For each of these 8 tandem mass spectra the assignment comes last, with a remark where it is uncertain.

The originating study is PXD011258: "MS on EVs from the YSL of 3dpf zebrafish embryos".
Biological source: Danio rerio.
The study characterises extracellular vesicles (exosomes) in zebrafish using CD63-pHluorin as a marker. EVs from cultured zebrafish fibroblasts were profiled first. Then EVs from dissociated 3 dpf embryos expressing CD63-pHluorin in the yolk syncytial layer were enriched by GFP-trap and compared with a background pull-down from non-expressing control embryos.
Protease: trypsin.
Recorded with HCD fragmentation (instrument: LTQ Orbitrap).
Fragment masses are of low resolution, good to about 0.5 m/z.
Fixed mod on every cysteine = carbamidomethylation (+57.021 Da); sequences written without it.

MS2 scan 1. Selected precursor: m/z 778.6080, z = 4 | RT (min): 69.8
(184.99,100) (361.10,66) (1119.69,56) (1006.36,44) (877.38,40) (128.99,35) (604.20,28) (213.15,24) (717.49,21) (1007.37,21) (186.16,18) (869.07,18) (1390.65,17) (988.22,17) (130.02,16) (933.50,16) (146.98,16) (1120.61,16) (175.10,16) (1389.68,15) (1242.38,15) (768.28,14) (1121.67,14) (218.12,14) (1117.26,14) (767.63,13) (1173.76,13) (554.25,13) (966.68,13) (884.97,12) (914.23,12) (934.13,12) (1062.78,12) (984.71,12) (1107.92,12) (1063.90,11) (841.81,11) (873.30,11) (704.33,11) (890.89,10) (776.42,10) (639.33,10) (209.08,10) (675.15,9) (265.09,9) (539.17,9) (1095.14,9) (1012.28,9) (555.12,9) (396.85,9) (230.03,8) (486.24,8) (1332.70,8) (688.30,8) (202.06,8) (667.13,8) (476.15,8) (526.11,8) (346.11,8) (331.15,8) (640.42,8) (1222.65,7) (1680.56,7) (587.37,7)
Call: no reliable match

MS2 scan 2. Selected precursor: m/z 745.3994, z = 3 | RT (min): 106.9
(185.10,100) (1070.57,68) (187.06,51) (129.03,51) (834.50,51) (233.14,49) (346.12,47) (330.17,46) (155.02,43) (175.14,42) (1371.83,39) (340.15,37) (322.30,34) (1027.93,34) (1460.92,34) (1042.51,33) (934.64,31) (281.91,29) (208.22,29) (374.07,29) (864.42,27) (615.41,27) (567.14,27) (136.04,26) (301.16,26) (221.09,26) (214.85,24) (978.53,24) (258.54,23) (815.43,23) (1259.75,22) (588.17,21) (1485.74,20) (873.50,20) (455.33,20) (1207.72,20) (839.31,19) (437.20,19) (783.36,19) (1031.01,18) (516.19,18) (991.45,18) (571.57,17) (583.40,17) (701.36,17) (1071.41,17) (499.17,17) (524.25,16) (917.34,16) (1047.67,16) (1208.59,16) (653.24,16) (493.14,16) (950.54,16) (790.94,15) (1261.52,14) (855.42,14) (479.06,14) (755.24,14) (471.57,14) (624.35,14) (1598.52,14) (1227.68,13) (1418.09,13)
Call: no peptide assigned

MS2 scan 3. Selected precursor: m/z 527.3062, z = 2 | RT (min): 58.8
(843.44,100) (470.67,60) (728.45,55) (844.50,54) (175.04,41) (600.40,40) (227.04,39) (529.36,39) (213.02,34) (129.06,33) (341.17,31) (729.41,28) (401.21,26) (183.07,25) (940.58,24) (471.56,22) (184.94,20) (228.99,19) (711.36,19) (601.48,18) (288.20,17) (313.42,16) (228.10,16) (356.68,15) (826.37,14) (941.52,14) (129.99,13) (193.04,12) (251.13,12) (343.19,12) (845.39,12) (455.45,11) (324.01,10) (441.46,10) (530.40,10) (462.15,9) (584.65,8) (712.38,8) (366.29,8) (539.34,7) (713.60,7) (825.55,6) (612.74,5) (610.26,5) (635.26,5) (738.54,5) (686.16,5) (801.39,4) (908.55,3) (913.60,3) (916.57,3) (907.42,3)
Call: LPDQAQLLR, near certain
Precursor mass error: +0.0 ppm
Peak annotations:
175.04,y1
183.07,a2
193.04,b2-H2O
288.20,y2
401.21,y3
470.67,y8(2+)
529.36,y4
530.40,y4 M+1
600.40,y5
601.48,y5 M+1
635.26,b6-H2O
728.45,y6
729.41,y6 M+1
738.54,a7
825.55,y7-H2O
843.44,y7
844.50,y7 M+1
940.58,y8
941.52,y8 M+1

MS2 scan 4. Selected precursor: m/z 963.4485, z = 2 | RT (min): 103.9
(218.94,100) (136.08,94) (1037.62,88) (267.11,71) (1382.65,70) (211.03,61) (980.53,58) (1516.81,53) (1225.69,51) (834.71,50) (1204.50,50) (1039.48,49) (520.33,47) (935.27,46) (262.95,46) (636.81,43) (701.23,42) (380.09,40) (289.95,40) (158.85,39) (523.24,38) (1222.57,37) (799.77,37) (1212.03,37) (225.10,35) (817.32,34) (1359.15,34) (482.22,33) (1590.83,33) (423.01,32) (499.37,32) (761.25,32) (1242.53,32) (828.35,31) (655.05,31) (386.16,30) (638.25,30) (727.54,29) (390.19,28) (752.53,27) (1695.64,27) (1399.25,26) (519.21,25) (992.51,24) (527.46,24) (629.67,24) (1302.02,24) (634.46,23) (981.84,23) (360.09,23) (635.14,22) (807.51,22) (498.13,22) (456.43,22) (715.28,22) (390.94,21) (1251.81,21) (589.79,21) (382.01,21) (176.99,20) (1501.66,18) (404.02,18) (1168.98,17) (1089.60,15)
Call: unknown

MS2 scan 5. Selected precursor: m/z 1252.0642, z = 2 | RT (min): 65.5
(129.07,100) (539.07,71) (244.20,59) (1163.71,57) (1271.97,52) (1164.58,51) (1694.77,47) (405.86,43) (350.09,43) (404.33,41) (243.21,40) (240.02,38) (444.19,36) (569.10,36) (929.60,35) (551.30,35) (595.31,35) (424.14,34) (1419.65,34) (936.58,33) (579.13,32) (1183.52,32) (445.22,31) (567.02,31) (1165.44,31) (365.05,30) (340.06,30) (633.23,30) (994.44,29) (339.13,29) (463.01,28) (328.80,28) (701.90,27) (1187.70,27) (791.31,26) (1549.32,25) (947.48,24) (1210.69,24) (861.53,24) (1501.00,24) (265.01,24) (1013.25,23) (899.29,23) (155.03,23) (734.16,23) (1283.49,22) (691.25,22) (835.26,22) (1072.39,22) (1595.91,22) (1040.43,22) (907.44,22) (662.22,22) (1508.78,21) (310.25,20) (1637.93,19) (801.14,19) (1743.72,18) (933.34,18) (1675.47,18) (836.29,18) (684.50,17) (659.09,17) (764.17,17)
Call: unassigned

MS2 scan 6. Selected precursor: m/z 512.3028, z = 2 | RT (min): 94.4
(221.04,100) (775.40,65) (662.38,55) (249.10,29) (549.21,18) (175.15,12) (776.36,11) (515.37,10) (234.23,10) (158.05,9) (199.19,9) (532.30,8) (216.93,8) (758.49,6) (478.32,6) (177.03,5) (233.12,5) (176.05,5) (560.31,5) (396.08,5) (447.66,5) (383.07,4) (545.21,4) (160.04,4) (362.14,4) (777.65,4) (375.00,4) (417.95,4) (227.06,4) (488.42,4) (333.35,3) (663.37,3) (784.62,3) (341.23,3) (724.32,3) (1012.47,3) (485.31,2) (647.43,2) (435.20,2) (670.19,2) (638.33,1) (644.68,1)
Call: TFLINFIR, very likely
Precursor mass error: -0.2 ppm
Peak annotations:
158.05,y1-NH3
175.15,y1
221.04,a2
249.10,b2
362.14,b3
435.20,y3
532.30,y4-NH3
549.21,y4
662.38,y5
663.37,y5 M+1
758.49,y6-NH3
775.40,y6
776.36,y6 M+1

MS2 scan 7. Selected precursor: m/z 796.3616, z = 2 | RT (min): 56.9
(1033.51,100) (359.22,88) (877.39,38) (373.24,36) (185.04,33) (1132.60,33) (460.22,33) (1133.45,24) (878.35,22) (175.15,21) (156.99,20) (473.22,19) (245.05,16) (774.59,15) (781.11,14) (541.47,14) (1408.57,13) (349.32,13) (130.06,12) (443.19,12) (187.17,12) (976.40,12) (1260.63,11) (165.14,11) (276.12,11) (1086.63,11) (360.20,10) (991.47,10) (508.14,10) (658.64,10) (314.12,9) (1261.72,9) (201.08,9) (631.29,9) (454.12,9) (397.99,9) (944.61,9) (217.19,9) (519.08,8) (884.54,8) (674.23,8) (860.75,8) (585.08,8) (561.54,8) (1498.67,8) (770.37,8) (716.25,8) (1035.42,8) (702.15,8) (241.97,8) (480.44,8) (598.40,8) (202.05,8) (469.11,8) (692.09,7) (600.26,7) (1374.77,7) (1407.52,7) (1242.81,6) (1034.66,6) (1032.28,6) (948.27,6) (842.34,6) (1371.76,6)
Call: SPFQVGVGEGCDPSR, near certain
Precursor mass error: -0.6 ppm
Peak annotations:
156.99,a2 or y1-H2O
175.15,y1
185.04,b2
245.05,y2-NH3
314.12,b3-H2O
359.22,y3
360.20,y3 M+1
443.19,b4-NH3
460.22,b4
598.40,b6-H2O
674.23,y6-NH3
877.39,y8
878.35,y8 M+1
884.54,b9-NH3
976.40,y9
1033.51,y10
1034.66,y10 M+1
1132.60,y11
1133.45,y11 M+1
1260.63,y12
1261.72,y12 M+1
1407.52,y13

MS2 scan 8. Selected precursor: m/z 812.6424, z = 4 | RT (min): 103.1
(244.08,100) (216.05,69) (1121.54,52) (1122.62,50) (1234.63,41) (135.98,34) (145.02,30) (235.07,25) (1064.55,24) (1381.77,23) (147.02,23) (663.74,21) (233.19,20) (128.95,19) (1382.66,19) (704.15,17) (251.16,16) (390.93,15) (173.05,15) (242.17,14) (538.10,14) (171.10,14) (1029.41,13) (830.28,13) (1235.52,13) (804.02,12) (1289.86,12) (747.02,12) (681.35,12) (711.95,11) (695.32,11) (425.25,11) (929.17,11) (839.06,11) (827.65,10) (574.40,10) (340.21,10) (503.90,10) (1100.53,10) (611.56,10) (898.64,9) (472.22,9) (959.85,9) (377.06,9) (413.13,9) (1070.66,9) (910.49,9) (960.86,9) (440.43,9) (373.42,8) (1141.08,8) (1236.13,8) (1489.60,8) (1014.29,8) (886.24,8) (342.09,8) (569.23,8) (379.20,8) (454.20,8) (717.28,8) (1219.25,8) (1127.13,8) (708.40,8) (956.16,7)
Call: unassigned